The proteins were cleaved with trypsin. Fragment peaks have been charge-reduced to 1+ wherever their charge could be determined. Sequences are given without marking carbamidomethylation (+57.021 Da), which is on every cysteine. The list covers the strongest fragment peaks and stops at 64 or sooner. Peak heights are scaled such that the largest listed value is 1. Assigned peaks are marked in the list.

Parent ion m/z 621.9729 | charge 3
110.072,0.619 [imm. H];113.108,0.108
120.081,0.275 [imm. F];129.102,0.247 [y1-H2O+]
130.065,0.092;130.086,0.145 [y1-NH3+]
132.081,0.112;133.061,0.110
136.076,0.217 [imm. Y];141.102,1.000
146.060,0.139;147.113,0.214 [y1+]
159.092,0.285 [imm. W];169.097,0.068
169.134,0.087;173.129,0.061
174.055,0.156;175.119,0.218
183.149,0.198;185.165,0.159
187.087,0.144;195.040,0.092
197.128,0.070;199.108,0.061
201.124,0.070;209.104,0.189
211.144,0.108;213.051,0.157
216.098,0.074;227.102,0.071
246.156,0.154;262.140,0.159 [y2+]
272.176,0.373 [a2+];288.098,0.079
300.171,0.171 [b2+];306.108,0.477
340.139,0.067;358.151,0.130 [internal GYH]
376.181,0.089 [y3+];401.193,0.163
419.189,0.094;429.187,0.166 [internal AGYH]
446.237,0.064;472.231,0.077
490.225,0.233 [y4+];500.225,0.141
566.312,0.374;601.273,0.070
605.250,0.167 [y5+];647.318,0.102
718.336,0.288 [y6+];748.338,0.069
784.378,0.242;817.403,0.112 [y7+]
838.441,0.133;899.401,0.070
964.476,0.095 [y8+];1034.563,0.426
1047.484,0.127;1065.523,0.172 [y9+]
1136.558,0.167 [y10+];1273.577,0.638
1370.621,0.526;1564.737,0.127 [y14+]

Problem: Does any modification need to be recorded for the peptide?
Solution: No, none to report.

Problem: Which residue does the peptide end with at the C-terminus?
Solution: The residue is lysine (K).

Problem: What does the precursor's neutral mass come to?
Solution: From (m/z − 1.00728) × 3 we get 1862.897 Da.

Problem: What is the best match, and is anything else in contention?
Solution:
#1 IWAGYHATFVLDNNDK [almost certain]

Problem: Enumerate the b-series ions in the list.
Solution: b2.

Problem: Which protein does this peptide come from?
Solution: Regulator of chromosome condensation isoform X1 (LOC118276655, A0A9R0DF94, Spodoptera frugiperda), residues 251 to 266; the same sequence is also encoded elsewhere (other genes: 1).